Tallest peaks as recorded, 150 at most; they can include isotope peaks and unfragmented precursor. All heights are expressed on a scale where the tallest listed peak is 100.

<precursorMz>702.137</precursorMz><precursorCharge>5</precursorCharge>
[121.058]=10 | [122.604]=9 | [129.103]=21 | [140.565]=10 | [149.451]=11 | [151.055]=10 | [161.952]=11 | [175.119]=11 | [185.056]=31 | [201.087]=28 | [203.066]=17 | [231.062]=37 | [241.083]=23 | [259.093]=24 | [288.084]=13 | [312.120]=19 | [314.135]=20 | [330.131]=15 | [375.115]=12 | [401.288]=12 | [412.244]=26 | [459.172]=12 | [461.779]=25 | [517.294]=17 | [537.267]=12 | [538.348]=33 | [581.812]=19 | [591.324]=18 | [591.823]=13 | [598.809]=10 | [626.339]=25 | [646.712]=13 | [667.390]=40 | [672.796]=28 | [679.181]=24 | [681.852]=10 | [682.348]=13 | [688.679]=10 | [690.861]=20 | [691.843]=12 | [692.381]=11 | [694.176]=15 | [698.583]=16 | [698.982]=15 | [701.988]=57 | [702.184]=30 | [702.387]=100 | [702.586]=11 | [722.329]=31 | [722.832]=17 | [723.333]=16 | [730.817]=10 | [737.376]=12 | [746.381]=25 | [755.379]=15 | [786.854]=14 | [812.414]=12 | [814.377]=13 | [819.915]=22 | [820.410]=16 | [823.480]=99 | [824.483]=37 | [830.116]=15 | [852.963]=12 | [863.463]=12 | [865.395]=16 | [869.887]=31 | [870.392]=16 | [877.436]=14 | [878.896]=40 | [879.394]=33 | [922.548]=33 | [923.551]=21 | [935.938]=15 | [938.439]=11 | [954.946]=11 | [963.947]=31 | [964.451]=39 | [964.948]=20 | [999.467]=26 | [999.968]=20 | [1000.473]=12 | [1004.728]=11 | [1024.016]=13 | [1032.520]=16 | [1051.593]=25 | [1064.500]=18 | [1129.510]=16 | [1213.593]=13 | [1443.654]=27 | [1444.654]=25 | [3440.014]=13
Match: DDGSPTTRTFEHVPSEIGAEEAEEVGVEHLLR [confident]
Bond coverage: 18 of 31
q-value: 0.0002
Organism: Trichoplusia ni
Neutral mass: 3505.649 Da
Residues the ladder does not order: P5-H12, P14-S15, I17-G18, A22-E23, G26-V27
Labelled peaks: 823.480 y7, 878.896 b16++, 667.390 y5, 964.451 b18++ M+1, 231.062 b2, 824.483 y7 M+1, 538.348 y4, 922.548 y8, 879.394 b16++ M+1, 963.947 b18++, 722.329 b13++, 869.887 b16-H2O++, 672.796 b12++, 201.087 int(AE), 1443.654 b13, 412.244 y7++, 999.467 b19++, 461.779 y8++, 746.381 y13-H2O++, 626.339 y11++, 1444.654 b13 M+1, 1051.593 y9, 259.093 int(EE), 241.083 int(EE-H2O), 923.551 y8 M+1, 999.968 b19++ M+1, 314.135 int(PSE), 964.948 b18++ M+2, 690.861 y12++, 581.812 y10-H2O++, 312.120 int(AEE-H2O), 722.832 b13++ M+1, 203.066 a2, 517.294 y9-H2O++, 723.333 b13++ M+2, 1032.520 y19++, 870.392 b16-H2O++ M+1, 755.379 y13++, 330.131 int(AEE), 682.348 y12-NH3++, 814.377 b15++, 288.084 b3, 1000.473 b19++ M+2, 375.115 b4, 401.288 y3, 459.172 int(EEAE), 175.119 y1, 954.946 b18-H2O++, 681.852 y12-H2O++, 688.679 y19+++

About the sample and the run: The sample analysed here came from Trichoplusia ni. Experimental condition: strain: High Five cells; material: purified recombinant human UBR4/KCMF1/CALM1 complex with copurified insect proteins; extract: HisTrap affinity and size-exclusion purification. Digestion: Asp-N. Spectra were recorded on Orbitrap Exploris 480 using HCD fragmentation.